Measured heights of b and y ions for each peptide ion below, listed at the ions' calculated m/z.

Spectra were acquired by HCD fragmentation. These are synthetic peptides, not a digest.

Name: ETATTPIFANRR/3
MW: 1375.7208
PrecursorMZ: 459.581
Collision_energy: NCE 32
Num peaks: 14
175.119 14 y1
231.098 3 b2
332.188 4 y5++
388.730 4 y6++
437.256 100 y7++
445.263 2 y3
487.780 44 y8++
516.300 7 y4
538.304 55 y9++
573.823 58 y10++
624.346 10 y11++
663.369 5 y5
776.453 2 y6
873.505 5 y7

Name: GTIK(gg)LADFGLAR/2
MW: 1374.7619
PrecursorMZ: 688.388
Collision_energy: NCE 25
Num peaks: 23
159.076 1 b2
175.119 7 y1
246.156 10 y2
272.160 1 b3
359.240 3 y3
416.262 17 y4
514.298 35 b4
552.812 63 y9++
563.330 29 y5
609.354 58 y10++
627.382 34 b5
659.878 13 y11++
678.357 37 y6
698.420 16 b6
749.394 91 y7
813.446 12 b7
862.478 100 y8
960.515 8 b8
1017.536 2 b9
1104.616 28 y9
1130.620 5 b10
1201.658 5 b11
1217.700 2 y10

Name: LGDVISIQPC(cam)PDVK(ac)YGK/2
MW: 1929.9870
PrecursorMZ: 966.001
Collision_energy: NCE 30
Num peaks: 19
147.113 1 y1
204.134 5 y2
286.140 28 b3
367.198 8 y3
385.208 29 b4
498.292 9 b5
537.303 19 y4
553.271 3 y9++
585.324 7 b6
636.372 10 y5
698.408 2 b7
826.467 3 b8
848.451 22 y7
1008.482 5 y8
1105.535 100 y9
1233.593 8 y10
1346.677 8 y11
1433.709 25 y12
1546.793 5 y13

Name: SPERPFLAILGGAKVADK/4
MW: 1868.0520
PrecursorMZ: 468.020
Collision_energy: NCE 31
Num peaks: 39
147.113 33 y1
185.092 13 b2
235.622 7 b4++
262.140 9 y2
280.674 4 y5++
284.148 5 b5++
314.135 1 b3
316.192 3 y6++
324.534 1 y10+++
333.177 12 y3
344.703 12 y7++
348.213 1 y11+++
357.682 10 b6++
373.214 53 y8++
385.908 2 y12+++
414.224 17 b7++
429.756 100 y9++
432.245 23 y4
449.743 22 b8++
467.282 3 y14+++
470.236 10 b4
486.298 35 y10++
506.285 6 b9++
519.315 15 y15+++
521.816 45 y11++
560.340 9 y5
562.330 46 y16+++
562.827 2 b10++
578.358 8 y12++
594.681 30 y17+++
631.377 5 y6
688.399 15 y7
700.419 3 y14++
745.420 88 y8
858.504 40 y9
898.478 21 b8
971.588 3 y10
1011.562 6 b9
1042.625 2 y11

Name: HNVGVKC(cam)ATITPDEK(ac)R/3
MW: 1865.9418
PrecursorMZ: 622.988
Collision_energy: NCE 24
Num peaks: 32
175.119 2 y1
252.109 19 b2
343.677 21 y5++
345.224 6 y2
351.178 10 b3
394.201 14 y6++
398.200 6 b7++
408.199 2 b4
433.719 12 b8++
474.267 7 y3
484.243 10 b9++
507.267 30 b5
540.785 27 b10++
589.294 2 y4
591.308 36 b11++
616.801 2 y10++
635.362 7 b6
680.848 2 y11++
686.347 100 y5
697.348 2 b13++
758.893 11 y13++
761.870 5 b14++
787.394 68 y6
808.427 22 y14++
865.449 26 y15++
866.430 10 b8
900.479 23 y7
967.478 4 b9
1001.526 13 y8
1072.563 7 y9
1080.562 4 b10
1181.609 6 b11